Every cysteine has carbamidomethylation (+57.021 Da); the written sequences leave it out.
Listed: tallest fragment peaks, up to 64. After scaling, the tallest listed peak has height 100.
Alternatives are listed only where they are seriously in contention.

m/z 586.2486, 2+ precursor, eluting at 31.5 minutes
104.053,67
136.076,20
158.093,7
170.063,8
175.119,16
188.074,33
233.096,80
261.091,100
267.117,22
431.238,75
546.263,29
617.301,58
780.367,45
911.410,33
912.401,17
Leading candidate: MEMYADANAR
Probability correct: 99%
Other candidates: nothing close
Error: +2.4 ppm
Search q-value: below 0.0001
Residues the ladder does not order: M1-E2, A7-A9
Peak annotations: 104.053 immonium M | 136.076 immonium Y | 158.093 y1-NH3 | 175.119 y1 | 233.096 a2 | 261.091 b2 | 431.238 y4 | 546.263 y5 | 617.301 y6 | 780.367 y7 | 911.410 y8

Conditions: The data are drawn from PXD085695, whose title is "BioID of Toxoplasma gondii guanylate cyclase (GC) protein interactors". In terms of species, the sample is from Toxoplasma gondii RH. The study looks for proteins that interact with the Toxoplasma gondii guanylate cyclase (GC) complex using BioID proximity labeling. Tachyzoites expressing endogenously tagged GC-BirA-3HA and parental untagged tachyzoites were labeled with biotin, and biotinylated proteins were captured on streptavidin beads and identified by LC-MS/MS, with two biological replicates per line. Recorded for this sample: strain: RH; material: tachyzoites (purified from human foreskin fibroblasts); treatment: biotin 160 µM; time: 18 h; medium: D10 medium on human foreskin fibroblasts; extract: streptavidin pull-down of biotinylated proteins, on-bead trypsin digest. The sample was digested using trypsin. Run on Q Exactive.